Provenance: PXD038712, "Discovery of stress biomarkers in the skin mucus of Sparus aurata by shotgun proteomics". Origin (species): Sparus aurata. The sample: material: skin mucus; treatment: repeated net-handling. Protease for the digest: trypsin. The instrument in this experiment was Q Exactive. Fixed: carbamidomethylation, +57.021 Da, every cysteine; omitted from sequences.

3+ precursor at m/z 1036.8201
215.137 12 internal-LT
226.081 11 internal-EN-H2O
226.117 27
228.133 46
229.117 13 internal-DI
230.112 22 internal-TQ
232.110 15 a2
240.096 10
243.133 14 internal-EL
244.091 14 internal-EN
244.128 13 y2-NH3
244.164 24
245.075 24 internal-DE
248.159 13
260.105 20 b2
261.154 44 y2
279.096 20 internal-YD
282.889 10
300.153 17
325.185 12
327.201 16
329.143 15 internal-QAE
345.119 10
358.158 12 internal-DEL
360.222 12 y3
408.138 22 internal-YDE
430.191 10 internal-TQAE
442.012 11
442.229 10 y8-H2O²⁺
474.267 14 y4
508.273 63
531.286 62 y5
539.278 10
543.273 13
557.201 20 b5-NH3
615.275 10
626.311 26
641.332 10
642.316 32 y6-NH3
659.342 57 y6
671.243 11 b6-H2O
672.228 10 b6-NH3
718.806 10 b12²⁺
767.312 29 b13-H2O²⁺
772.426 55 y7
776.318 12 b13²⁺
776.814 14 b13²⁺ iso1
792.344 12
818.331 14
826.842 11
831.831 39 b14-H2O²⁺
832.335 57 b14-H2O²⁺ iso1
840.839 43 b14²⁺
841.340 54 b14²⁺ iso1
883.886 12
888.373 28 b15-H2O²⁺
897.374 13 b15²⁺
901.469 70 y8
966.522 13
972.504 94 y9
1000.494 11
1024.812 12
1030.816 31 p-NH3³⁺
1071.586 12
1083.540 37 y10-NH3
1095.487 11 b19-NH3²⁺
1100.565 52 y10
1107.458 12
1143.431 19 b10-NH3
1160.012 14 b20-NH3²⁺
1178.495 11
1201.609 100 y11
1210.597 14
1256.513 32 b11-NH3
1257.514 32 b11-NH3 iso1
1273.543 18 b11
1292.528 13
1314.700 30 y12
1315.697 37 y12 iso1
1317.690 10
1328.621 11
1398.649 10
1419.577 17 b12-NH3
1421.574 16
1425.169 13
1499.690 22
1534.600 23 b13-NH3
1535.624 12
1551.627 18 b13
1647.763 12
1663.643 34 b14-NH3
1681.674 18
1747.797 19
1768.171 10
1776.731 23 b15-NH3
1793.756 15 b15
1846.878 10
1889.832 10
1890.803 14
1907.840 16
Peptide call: QMENADAERDIYDELLTQAEIQGNVNK selected as M+1
Match probability: 0.40
Runners-up: other, 0.60
Observed mass: 3107.438 Da (M+1 peak)